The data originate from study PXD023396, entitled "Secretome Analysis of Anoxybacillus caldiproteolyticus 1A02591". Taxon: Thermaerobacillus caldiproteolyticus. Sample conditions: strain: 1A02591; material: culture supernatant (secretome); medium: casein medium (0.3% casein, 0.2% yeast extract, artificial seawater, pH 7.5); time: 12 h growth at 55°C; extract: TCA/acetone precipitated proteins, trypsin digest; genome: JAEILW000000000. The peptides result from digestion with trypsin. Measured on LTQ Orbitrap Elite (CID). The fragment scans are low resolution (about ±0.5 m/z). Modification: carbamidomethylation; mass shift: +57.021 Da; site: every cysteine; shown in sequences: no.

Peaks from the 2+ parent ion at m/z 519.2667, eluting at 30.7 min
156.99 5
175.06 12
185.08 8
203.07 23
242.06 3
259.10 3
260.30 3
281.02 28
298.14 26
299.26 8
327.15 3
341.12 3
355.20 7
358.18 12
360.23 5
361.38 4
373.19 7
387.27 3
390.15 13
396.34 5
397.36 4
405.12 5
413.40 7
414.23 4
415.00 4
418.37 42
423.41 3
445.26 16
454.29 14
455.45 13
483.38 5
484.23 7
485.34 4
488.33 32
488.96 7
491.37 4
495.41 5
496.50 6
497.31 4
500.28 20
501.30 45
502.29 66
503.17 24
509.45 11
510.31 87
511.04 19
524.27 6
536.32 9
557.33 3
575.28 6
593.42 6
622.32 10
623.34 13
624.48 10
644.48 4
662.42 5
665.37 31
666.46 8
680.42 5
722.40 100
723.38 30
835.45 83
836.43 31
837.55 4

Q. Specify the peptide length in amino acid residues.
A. Number of residues: 10.

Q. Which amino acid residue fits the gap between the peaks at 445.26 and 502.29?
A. Difference 57.03, in line with glycine (G) (residue mass 57.02).

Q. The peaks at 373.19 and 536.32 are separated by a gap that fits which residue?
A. The match is tyrosine (Y): gap 163.13, residue mass 163.06.

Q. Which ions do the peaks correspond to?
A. 175.06 a2+ | 185.08 b2-H2O+ | 203.07 b2+ | 298.14 b3-H2O+ | 355.20 b4-H2O+ | 358.18 y3+ | 373.19 b4+ | 418.37 y8++ | 445.26 y4+ | 484.23 y5-H2O+ | 502.29 y5+ | 503.17 y5+ isotope | 510.31 parent-H2O++ | 536.32 b5+ | 575.28 b6-H2O+ | 593.42 b6+ | 662.42 b7-H2O+ | 665.37 y6+ | 666.46 y6+ isotope | 680.42 b7+ | 722.40 y7+ | 723.38 y7+ isotope | 835.45 y8+ | 836.43 y8+ isotope

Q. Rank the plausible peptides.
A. TTIGYGSPNK - very strong, 99%

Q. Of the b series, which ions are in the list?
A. b2, b4, b5, b6 and b7.

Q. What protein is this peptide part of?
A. Transketolase (HNR31_003258, A0A7V9Z9A5), residues 247 to 256.

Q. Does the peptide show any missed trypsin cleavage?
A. No missed sites.